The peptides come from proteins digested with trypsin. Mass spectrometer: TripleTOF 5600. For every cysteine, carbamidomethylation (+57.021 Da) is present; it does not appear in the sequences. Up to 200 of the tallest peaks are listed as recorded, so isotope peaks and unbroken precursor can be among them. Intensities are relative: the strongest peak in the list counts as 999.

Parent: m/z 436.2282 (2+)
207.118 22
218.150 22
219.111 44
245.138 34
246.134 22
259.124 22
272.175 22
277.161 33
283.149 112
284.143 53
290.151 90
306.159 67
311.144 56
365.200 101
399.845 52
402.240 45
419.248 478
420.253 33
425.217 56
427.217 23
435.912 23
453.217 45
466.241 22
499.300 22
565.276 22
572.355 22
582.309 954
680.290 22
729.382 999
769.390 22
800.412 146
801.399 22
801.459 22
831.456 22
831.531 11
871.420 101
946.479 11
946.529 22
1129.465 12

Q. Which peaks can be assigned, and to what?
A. 306.159 y2, 419.248 y3, 582.309 y4, 729.382 y5, 365.200 y5^2, 800.412 y6, 290.151 b3, 453.217 b4, 565.276 y4-NH3, 283.149 y4-NH3^2, 425.217 a4, 427.217 precursor-H2O^2, 420.253 y3 13C

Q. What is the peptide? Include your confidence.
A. AAFYLMR, probability 0.99

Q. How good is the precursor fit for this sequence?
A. Referenced to the computed m/z of 436.2284, the error is -0.4 ppm.